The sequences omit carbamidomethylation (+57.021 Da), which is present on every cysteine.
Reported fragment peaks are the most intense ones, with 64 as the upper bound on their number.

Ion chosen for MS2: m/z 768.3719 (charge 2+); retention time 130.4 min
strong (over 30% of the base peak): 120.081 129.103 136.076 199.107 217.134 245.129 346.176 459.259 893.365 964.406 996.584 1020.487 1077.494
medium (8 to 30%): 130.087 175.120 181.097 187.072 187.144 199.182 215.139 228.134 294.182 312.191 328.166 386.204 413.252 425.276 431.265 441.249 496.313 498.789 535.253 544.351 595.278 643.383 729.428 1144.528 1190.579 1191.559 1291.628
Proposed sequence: FPTLLAGGEDMQEK (fairly high)
Calculated monoisotopic mass: 1534.7337 Da; Error: -2.9 ppm; Share of listed intensity explained: 76%; Cleavages seen: 6 of 13; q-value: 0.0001; Source protein: 60S ribosomal protein L10A (RPL1, B8C5C3); Residues: 146-159
Labelled peaks: 120.081 is F immonium, 129.103 is y1-H2O, 130.087 is y1-NH3, 181.097 is int PT-H2O, 187.072 is int GE, 187.144 is int TL-CO, 199.107 is int PT, 215.139 is int TL, 217.134 is a2, 245.129 is b2, 294.182 is int PTL-H2O, 312.191 is int PTL, 328.166 is b3-H2O, 346.176 is b3, 386.204 is y3-H2O, 425.276 is int PTLL, 431.265 is a4, 441.249 is b4-H2O, 459.259 is b4, 496.313 is int PTLLA, 535.253 is y4, 643.383 is b6, 893.365 is y8, 964.406 is y9, 1077.494 is y10, 1190.579 is y11, 1291.628 is y12

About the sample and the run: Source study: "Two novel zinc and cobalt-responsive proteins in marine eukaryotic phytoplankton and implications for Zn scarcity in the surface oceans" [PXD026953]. Recorded for this sample: organism: Thalassiosira pseudonana; strain: CCMP1335; material: whole cells; treatment: zinc added (no cobalt); time: log phase; medium: EDTA-buffered trace metal seawater medium. The protease here was trypsin. Data acquired on Q Exactive.